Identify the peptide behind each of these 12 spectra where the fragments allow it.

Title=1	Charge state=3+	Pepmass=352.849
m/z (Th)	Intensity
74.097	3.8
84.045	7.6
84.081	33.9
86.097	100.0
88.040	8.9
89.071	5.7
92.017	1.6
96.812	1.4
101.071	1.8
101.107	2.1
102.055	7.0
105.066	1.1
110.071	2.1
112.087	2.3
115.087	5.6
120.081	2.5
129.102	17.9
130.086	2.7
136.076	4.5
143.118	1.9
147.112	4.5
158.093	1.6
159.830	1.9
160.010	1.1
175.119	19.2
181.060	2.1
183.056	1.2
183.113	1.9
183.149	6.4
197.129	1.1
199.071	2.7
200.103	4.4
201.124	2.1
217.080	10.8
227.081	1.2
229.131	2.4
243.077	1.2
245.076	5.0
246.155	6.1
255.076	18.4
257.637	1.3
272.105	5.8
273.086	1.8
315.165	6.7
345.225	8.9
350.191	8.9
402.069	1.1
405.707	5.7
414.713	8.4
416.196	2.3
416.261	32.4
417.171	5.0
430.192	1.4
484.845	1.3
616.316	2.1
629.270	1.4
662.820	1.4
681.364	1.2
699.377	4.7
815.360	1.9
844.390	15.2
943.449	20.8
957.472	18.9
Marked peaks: immonium E-H2O 84.045; immonium K-NH3 84.081; immonium L/I 86.097; immonium D 88.040; immonium K 101.107; immonium E 102.055; immonium R-NH3 112.087; y(1)-H2O 129.102; y(1)-NH3 130.086; y(1) 147.112; a(2) 201.124; y(3) 315.165; y(6)²⁺ 350.191; y(7)-H2O²⁺ 405.707; y(7)²⁺ 414.713; y(4) 430.192; y(6)-H2O 681.364; y(6) 699.377; y(8) 943.449
Candidate: LDELRDE(-h2o)GK (confidence 0.45); LDELRD(-h2o)EGK (confidence 0.40)
Localization is not certain.
Neutral mass: 1055.525 Da

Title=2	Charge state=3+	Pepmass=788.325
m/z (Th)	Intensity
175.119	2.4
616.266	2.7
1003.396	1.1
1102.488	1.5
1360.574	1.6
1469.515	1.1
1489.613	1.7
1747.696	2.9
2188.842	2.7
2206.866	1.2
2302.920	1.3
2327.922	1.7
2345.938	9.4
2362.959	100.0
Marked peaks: y(1) 175.119; b(5) 616.266; b(8) 1003.396; y(11) 1360.574; b(12) 1469.515; y(12) 1489.613; y(14) 1747.696; b(18) 2188.842; p 2362.959
Candidate: SQREDEEEEEGENYQKGER with a sodium ion in place of a proton (+21.982 Da) (unlocalised) (confidence 0.40)
Neutral mass: 2361.953 Da

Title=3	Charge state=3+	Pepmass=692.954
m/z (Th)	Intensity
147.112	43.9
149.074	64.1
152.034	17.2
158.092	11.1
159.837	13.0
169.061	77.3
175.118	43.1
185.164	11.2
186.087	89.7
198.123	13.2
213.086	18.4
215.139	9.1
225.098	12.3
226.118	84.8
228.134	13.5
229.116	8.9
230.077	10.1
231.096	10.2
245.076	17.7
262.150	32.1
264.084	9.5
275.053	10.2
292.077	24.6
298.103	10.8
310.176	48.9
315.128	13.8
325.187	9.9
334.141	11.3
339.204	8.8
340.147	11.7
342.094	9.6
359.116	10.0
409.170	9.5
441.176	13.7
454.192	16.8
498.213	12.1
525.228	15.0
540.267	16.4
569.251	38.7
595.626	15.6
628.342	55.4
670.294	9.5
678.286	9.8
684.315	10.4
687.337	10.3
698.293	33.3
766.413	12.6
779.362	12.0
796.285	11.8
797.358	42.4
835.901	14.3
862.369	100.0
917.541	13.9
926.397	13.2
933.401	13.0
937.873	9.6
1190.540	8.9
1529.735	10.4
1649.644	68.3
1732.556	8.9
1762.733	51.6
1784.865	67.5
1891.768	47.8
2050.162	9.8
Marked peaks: y(1) 147.112; a(2) 158.092; b(2)-NH3 169.061; b(2) 186.087; b(3)-NH3 298.103; y(2) 310.176; b(3) 315.128; y(4) 540.267; y(5) 687.337; b(7) 796.285; y(15)-NH3²⁺ 937.873; y(13) 1649.644; y(14) 1762.733; y(15) 1891.768
Candidate: GQELC(cam)ADYSENTFTEYK + a sodium ion in place of a proton (+21.982 Da) (site open) (confidence 0.90)
Neutral mass: 2075.840 Da

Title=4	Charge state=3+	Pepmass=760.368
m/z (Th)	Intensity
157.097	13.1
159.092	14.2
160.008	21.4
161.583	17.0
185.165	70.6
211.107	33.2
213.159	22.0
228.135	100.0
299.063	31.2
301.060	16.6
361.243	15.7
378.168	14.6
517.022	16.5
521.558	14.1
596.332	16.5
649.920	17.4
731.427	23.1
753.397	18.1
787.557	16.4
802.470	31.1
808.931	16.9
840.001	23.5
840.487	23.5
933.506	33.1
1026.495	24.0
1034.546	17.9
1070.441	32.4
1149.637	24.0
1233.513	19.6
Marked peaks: b(2)-NH3 211.107; b(2) 228.135; y(3) 361.243; y(10)-H2O²⁺ 596.332; y(6) 731.427; y(7) 802.470; y(8) 933.506; y(17)²⁺ 1026.495; b(9) 1070.441; b(10) 1233.513
Candidate: VQLSNDFDEYIMAIEQTIK and a sodium ion in place of a proton (+21.982 Da), position not fixed by the fragments (confidence 0.40)
Neutral mass: 2278.082 Da

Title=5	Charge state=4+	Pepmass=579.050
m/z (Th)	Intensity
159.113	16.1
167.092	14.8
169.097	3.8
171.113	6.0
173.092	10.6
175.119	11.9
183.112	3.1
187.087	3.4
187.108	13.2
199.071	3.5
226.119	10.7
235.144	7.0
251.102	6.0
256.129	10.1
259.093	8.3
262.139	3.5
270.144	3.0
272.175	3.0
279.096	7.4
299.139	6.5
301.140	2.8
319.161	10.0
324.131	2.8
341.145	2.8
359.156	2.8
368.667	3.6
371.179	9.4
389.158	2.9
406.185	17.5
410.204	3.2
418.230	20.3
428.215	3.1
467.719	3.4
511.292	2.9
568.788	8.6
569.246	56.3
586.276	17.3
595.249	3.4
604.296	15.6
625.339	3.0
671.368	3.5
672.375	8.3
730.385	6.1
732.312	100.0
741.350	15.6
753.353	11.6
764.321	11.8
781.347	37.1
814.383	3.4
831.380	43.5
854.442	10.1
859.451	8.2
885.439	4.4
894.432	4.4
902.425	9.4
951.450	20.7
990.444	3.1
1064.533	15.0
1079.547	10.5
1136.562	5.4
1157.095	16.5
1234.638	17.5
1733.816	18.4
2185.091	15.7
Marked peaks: LG internal 171.113; b(2)-NH3 183.112; PQ internal 226.119; EE internal 259.093; y(2) 262.139; y(3) 319.161; EH(cam) internal 324.131; y(7)²⁺ 371.179; y(4) 418.230; b(8)-NH3²⁺ 467.719; y(11)²⁺ 568.788; y(6)-H2O 586.276; y(6) 604.296; y(12)²⁺ 625.339; b(13)²⁺ 730.385; y(7) 741.350; a(6) 753.353; b(6)-NH3 764.321; b(6) 781.347; y(8) 854.442; b(7) 894.432; b(8) 951.450; b(9) 1064.533; y(10) 1079.547; y(11) 1136.562; p²⁺ 1157.095; b(11) 1234.638; y(20) 2185.091
Candidate: KAEEEH(cam)LGILGPQLHADVGDK (confidence 0.25); (cam)-KAEEEHLGILGPQLHADVGDK (confidence 0.20); K(cam)AEEEHLGILGPQLHADVGDK (confidence 0.10); KAEEE(cam)HLGILGPQLHADVGDK (confidence 0.05)
Localization is not certain.
Neutral mass: 2312.171 Da

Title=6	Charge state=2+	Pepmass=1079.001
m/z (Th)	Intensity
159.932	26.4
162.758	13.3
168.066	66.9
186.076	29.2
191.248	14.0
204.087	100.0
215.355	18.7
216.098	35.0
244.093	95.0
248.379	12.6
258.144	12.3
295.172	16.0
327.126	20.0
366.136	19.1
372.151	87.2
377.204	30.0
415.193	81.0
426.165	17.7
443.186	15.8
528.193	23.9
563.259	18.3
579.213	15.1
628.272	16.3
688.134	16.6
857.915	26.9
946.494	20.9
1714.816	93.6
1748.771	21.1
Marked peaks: a(2) 216.098; b(2) 244.093; y(2)-H2O 258.144; b(4) 372.151; y(3) 377.204; a(5) 415.193; b(5) 443.186; PGEED internal 528.193; y(5) 563.259; y(16)²⁺ 857.915; y(9) 946.494; y(16) 1714.816
Candidate: (cam)-GEAGAPGEEDIQGPTKADTEK (confidence 0.30); GE(cam)AGAPGEEDIQGPTKADTEK (confidence 0.10)
Localization is not certain.
Neutral mass: 2155.987 Da

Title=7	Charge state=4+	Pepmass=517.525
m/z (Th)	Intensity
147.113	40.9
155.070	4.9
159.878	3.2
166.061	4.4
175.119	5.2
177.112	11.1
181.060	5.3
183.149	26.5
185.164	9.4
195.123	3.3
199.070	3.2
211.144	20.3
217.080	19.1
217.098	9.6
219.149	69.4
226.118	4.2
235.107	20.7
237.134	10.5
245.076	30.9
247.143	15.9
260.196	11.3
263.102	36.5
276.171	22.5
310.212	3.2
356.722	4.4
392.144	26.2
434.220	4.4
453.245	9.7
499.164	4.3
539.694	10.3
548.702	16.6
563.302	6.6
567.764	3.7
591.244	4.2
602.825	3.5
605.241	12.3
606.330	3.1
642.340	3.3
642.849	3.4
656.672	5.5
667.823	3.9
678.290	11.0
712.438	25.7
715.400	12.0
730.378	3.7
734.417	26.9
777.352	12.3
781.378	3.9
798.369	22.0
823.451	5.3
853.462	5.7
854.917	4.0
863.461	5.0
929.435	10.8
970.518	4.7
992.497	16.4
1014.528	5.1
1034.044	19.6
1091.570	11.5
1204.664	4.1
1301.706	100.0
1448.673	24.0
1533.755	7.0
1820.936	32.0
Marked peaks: y(1) 147.113; PL-CO internal 183.149; PL internal 211.144; DE-CO internal 217.080; a(2) 219.149; PQ internal 226.118; FD-CO internal 235.107; DE internal 245.076; b(2) 247.143; y(2) 260.196; FD internal 263.102; FK internal 276.171; PLV internal 310.212; y(6)²⁺ 356.722; FDE internal 392.144; PQNL internal 453.245; b(10)²⁺ 602.825; y(11)-NH3²⁺ 642.849; y(16)³⁺ 656.672; y(6) 712.438; y(12)²⁺ 715.400; y(14)²⁺ 853.462; y(7) 863.461; y(8) 992.497; p²⁺ 1034.044; y(9) 1091.570; y(10) 1204.664; y(11) 1301.706; y(15) 1820.936
Candidate: VFDEFKPLVEEPQNLIK with a sodium ion in place of a proton (+21.982 Da); the site is not settled (confidence 0.90)
Neutral mass: 2066.071 Da

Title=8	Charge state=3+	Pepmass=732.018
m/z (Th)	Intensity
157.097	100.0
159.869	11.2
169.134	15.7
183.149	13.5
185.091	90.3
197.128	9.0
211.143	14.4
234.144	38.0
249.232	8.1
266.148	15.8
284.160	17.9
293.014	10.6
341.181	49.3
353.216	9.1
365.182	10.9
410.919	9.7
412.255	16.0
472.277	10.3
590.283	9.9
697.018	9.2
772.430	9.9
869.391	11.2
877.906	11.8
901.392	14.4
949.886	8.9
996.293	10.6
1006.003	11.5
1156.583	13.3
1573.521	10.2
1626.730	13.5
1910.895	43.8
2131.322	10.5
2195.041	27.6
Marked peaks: a(2) 157.097; PV-CO internal 169.134; PI-CO internal 183.149; b(2) 185.091; PV internal 197.128; PI internal 211.143; y(2) 234.144; b(3)-H2O 266.148; b(3) 284.160; b(4) 341.181; PVGV internal 353.216; y(3) 365.182; y(15)-NH3²⁺ 869.391; y(15)²⁺ 877.906; y(8) 901.392; b(11) 1156.583; y(14) 1626.730; y(17) 1910.895
Candidate: SPVGVQPILNEHTFC(cam)AGMSK with a sodium ion in place of a proton (+21.982 Da); the site is not settled (confidence 0.40)
Neutral mass: 2193.032 Da

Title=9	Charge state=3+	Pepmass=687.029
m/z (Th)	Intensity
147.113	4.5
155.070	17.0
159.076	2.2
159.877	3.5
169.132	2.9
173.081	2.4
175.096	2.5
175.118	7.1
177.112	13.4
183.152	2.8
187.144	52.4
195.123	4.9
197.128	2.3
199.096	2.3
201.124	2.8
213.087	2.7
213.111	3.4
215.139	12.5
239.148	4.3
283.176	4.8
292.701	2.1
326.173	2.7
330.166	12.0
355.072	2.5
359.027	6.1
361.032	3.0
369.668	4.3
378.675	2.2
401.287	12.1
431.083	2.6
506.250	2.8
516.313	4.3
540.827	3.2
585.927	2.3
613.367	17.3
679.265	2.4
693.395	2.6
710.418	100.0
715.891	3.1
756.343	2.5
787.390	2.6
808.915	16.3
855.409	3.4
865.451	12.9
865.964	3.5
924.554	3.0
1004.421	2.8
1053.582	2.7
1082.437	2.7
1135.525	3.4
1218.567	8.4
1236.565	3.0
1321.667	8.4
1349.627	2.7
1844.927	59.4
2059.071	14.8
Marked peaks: y(1) 175.118; a(2) 187.144; b(2)-H2O 197.128; PD internal 213.087; b(2) 215.139; PDL internal 326.173; b(3) 330.166; y(3) 401.287; y(4) 516.313; y(5) 613.367; y(6)-NH3 693.395; y(6) 710.418; y(12)²⁺ 715.891; y(14)²⁺ 808.915; y(15)²⁺ 865.451; y(8) 924.554; b(10) 1135.525; b(11)-H2O 1218.567; b(11) 1236.565; y(16) 1844.927; p 2059.071
Candidate: TLDLGENQLETLPPDLLR plus a sodium ion in place of a proton (+21.982 Da), site not determined (confidence 0.90)
Neutral mass: 2058.065 Da

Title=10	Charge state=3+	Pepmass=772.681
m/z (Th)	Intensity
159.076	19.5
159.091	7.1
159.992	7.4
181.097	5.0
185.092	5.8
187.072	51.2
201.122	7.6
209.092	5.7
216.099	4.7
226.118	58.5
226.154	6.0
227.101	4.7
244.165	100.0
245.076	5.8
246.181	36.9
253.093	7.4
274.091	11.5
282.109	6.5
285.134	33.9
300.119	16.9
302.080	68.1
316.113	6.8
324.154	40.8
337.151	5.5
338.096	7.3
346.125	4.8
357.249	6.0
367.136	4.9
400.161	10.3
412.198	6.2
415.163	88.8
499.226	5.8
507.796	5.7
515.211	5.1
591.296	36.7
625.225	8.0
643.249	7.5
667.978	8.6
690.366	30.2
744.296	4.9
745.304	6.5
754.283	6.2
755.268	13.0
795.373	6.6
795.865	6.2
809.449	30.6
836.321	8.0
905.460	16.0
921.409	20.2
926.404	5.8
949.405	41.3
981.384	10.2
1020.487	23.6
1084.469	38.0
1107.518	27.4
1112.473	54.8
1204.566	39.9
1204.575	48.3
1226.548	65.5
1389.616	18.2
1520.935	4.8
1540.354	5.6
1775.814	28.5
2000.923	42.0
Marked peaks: no ion series assigned
Candidate: no reliable match
Neutral mass: 2315.021 Da

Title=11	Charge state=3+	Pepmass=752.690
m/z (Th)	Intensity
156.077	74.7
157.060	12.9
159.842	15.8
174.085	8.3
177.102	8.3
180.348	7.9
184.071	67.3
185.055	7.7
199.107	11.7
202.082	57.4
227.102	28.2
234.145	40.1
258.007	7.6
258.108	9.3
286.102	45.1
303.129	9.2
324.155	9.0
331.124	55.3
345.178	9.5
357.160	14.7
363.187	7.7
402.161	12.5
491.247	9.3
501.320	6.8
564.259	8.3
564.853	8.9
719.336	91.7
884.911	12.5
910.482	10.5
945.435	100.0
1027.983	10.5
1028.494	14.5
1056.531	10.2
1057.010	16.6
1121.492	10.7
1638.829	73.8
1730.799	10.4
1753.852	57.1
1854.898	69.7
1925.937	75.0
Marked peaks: a(2) 174.085; b(2)-H2O 184.071; PE-CO internal 199.107; b(2) 202.082; PE internal 227.102; y(2) 234.145; QE internal 258.108; a(3) 303.129; PEP internal 324.155; b(3) 331.124; y(3)-H2O 345.178; PMQ internal 357.160; y(3) 363.187; b(4) 402.161; y(4) 491.247; b(11)²⁺ 564.259; y(6) 719.336; y(8) 945.435; y(15) 1638.829; y(16) 1753.852; y(17) 1854.898; y(18) 1925.937
Candidate: (cam)-SGEATDGARPQALPEPMQESK (confidence 0.75)
Neutral mass: 2255.048 Da

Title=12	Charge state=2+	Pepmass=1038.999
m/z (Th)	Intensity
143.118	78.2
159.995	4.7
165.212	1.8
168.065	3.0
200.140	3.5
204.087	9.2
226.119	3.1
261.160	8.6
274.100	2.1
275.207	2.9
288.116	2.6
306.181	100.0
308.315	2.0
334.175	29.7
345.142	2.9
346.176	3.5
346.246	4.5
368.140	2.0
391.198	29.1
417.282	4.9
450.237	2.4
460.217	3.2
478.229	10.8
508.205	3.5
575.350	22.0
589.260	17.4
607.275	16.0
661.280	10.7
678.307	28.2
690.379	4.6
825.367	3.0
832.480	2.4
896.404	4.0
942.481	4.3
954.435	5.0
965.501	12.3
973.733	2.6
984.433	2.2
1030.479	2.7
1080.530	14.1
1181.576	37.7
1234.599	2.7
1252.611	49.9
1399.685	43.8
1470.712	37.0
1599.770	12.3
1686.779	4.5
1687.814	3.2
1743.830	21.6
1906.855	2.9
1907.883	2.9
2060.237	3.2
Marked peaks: a(1) 143.118; AK internal 200.140; y(2) 275.207; SEA internal 288.116; a(2) 306.181; b(2) 334.175; GSEA internal 345.142; y(3) 346.246; b(3) 391.198; y(4) 417.282; a(4) 450.237; b(4)-H2O 460.217; b(4) 478.229; y(6) 575.350; b(5)-H2O 589.260; b(5) 607.275; b(6) 678.307; y(7) 690.379; b(7) 825.367; b(8) 896.404; y(9) 965.501; p-NH3²⁺ 1030.479; y(10) 1080.530; y(11) 1181.576; y(12)-H2O 1234.599; y(12) 1252.611; y(13) 1399.685; y(14) 1470.712; y(15) 1599.770; y(16) 1686.779; y(17) 1743.830; y(18) 1906.855
Candidate: (cam)-LYGSEAFATDFQDSAAAKK (confidence 0.85)
Molecular formula: C92H137N23O32
Backbone bonds with an ion: 15 of 18
Neutral mass: 2075.983 Da

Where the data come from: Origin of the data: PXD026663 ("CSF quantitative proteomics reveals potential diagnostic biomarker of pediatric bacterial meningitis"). organism=Homo sapiens. CSF 50 ul, RapigestSF denaturation, DTT reduction, IAM alkylation, overnight trypsin digestion, desalting; nanoLC (EASY-nLC 1000) Q Exactive Plus, 120 min gradient, DDA HCD. Digested with trypsin. Charge deconvolution was applied to those fragments whose charge was readable.